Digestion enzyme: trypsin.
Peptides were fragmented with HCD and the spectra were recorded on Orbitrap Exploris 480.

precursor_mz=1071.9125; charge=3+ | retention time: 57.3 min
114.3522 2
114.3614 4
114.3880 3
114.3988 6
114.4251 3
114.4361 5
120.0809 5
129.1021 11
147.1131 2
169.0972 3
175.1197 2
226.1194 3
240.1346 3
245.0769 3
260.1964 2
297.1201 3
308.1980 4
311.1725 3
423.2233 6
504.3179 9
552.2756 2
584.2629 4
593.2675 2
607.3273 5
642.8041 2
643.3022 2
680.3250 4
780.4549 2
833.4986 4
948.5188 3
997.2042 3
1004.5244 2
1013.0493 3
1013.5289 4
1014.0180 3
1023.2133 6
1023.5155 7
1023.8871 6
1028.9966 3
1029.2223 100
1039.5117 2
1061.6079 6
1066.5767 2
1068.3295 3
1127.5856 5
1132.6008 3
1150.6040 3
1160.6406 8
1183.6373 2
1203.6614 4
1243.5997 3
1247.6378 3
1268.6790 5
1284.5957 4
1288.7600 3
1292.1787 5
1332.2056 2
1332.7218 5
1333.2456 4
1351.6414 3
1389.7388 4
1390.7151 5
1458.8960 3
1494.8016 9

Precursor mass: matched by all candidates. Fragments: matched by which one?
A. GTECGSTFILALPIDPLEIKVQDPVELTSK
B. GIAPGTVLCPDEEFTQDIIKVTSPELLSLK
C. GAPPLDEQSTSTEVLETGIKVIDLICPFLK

Answer: C, GAPPLDEQSTSTEVLETGIKVIDLICPFLK. Tally of matched b and y ions: 1 for A, 2 for B and 17 for C.

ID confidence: high
Explained peaks:
| m/z | ion |
|---|---|
| 1029.2223 | y28^3+ |
| 129.1021 | y1-H2O |
| 504.3179 | y4 |
| 1494.8016 | y27^2+ |
| 1061.6079 | y9 |
| 423.2233 | internal PPLD |
| 607.3273 | y5 |
| 120.0809 | imm F |
| 1389.7388 | y25^2+ |
| 833.4986 | y7 |
| 680.3250 | b7 |
| 1203.6614 | y22^2+ |
| 308.1980 | internal PPL |
| 1247.6378 | b24^2+ |
| 1288.7600 | y11 |
| 226.1194 | b3 |
| 948.5188 | y8 |
| 1458.8960 | y13 |
| 1332.2056 | y24^2+ |
| 260.1964 | y2 |
| 147.1131 | y1 |
| 780.4549 | y14^2+ |